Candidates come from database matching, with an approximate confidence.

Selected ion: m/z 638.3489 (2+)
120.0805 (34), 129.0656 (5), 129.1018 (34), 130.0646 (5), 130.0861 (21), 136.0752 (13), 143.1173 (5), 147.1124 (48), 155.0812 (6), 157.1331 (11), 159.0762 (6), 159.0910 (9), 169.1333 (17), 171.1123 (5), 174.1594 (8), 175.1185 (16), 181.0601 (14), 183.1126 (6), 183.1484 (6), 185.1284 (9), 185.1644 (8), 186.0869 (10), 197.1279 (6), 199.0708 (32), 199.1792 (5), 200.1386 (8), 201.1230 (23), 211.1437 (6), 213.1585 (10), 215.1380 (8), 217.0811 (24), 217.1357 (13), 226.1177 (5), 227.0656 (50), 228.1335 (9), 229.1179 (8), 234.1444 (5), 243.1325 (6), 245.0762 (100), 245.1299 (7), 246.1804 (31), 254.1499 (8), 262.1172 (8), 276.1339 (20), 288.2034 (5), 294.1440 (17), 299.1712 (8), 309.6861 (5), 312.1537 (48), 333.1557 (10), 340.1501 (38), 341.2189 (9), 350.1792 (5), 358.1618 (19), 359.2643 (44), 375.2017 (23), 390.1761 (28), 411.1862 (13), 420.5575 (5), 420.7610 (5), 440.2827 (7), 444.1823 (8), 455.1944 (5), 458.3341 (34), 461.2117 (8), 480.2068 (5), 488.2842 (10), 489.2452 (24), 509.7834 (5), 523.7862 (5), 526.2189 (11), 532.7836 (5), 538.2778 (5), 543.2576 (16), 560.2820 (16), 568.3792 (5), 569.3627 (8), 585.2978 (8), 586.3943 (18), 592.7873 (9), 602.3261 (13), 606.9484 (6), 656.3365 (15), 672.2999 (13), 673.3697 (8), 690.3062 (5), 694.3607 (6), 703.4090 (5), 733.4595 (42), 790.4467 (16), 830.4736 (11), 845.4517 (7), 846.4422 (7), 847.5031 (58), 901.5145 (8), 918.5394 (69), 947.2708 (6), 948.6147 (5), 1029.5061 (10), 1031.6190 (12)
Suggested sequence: EDIANFQVLVK [confident, 99%]
Chemical formula: C58H94N14O18
Calculated mass: 1274.6871 Da
Precursor mass error: -3.0 ppm
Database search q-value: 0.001
From protein: Solute carrier family 15 member 3 (SLC15A3, Q8IY34)
Fragment ions: [(120.0805, "imm F"), (129.1018, "y1-18"), (130.0861, "y1-17"), (147.1124, "y1"), (157.1331, "int(IA-28)"), (185.1284, "int(IA)"), (185.1644, "int(VL-28)"), (186.0869, "int(AN)"), (200.1386, "int(QV-28)"), (201.1230, "int(DI-28)"), (213.1585, "int(VL)"), (217.0811, "a2"), (227.0656, "b2-18"), (228.1335, "int(QV)"), (229.1179, "int(DI)"), (245.0762, "b2"), (246.1804, "y2"), (262.1172, "int(NF)"), (276.1339, "int(FQ)"), (299.1712, "int(IAN)"), (333.1557, "int(ANF)"), (340.1501, "b3-18"), (341.2189, "int(QVL)"), (358.1618, "b3"), (359.2643, "y3"), (375.2017, "int(FQV)"), (390.1761, "int(NFQ)"), (411.1862, "b4-18"), (440.2827, "int(QVLV)"), (458.3341, "y4"), (461.2117, "int(ANFQ)"), (488.2842, "int(FQVL)"), (489.2452, "int(NFQV)"), (526.2189, "b5-17"), (569.3627, "y5-17"), (586.3943, "y5"), (672.2999, "b6-18"), (690.3062, "b6"), (733.4595, "y6"), (830.4736, "y7-17"), (847.5031, "y7"), (901.5145, "y8-17"), (918.5394, "y8"), (1031.6190, "y9")]

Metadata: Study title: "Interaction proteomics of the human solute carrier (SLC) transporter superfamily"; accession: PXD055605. Species of origin: Homo sapiens. Affinity purification–mass spectrometry map of protein interactors for about 400 human solute carrier transporters, each expressed as a doxycycline-inducible strep-HA-tagged bait in HEK 293 cells. This subset holds two biological replicate pulldowns of a single bait, SLC15A3. Recorded for this sample: strain: HEK 293 Jump In T-REx; material: cells; genotype: overexpression of strep-HA-tagged SLC15A3; treatment: doxycycline induction; dose: 1 µg/mL doxycycline; time: 24 h induction; medium: high-glucose DMEM with 10% FBS; extract: StrepTactin affinity purification. Cleaved with trypsin. Fragmentation: HCD; instrument: Q Exactive.